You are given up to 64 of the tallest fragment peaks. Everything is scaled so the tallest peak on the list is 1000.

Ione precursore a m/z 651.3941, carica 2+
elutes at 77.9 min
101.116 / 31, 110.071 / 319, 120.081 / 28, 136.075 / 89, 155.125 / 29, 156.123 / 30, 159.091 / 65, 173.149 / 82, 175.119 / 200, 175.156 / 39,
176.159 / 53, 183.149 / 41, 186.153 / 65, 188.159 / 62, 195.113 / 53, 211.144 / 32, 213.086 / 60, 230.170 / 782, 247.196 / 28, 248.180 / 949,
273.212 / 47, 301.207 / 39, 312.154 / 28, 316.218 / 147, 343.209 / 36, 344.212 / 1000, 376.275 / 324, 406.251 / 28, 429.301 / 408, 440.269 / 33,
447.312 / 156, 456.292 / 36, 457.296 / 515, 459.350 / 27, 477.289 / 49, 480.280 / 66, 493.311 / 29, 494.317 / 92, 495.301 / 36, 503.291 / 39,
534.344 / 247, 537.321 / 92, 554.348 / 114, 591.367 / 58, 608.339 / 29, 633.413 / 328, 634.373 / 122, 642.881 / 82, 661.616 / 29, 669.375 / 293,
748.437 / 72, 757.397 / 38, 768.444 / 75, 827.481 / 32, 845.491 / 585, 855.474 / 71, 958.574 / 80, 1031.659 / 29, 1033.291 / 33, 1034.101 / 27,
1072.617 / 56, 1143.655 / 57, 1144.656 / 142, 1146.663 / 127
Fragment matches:
376.28,y1 +K[+229.1629]
447.31,y2 +A
534.34,y3 +S
633.41,y4 +V
748.44,y5 +D
845.49,y6 +P
958.57,y7 +L
344.21,b1 +[+229.1629]-N
457.30,b2 +L
554.35,b3 +P
669.38,b4 +D
768.44,b5 +V
855.47,b6 +S
827.48,y6-18
440.27,b2-17
537.32,b3-17
316.22,a1
429.30,a2
642.88,precursor-17^2+
183.15,int LP-28
211.14,int LP
213.09,int PD
312.15,int PDV
230.17,whole tag
Peptide call: [+229.1629]-NLPDVSAK[+229.1629]
Conf.: near certain, 99%
Other possibilities: none
Share of listed intensity explained: 62%
Taxon: Mus musculus
Stretches of unproven order: none

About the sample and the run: Species: Mus musculus. Primary mouse lung fibroblasts were adapted for two weeks to different temperatures and medium osmolarities to study proteome and phosphoproteome adaptation to changes in water potential. Ten samples (five conditions in duplicate) were TMT-labelled, pooled and fractionated. The sample: material: primary lung fibroblasts; tmt channels: control, hypoosmotic, hyperosmotic, low temperature, high temperature (duplicates) mixed in one run. Digest: trypsin. Spectra from Q Exactive, fragmentation method HCD.